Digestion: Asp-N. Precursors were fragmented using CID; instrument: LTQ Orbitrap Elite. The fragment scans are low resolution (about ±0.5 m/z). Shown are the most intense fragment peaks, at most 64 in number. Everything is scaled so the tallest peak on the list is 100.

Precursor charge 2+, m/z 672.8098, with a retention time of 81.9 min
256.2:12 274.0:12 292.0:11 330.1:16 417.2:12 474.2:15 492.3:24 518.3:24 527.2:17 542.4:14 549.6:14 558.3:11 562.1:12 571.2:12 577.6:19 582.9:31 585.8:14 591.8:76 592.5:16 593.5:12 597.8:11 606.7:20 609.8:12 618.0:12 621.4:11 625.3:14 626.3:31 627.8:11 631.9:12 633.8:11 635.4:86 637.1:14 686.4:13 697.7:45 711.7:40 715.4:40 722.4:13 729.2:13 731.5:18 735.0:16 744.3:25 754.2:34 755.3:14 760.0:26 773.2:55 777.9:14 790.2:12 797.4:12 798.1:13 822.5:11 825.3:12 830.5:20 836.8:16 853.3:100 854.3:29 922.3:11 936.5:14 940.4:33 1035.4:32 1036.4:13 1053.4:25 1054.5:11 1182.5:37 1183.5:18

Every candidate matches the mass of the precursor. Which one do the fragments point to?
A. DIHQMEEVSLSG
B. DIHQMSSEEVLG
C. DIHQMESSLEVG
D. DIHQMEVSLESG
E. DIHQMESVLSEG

Result: D, DIHQMEVSLESG. Match counts for b and y ions: 6 for A, 5 for B, 7 for C, 12 for D and 10 for E.

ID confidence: 99%
Interpreted peaks:
292.0 → y3
492.3 → y5
625.3 → b5
754.2 → b6
853.3 → b7
940.4 → b8
1053.4 → b9
1182.5 → b10
591.8 → b10^2
635.4 → b11^2
274.0 → y3-H2O
474.2 → y5-H2O
922.3 → b8-H2O
1035.4 → b9-H2O
825.3 → a7
755.3 → b6+i
854.3 → b7+i
1054.5 → b9+i
1183.5 → b10+i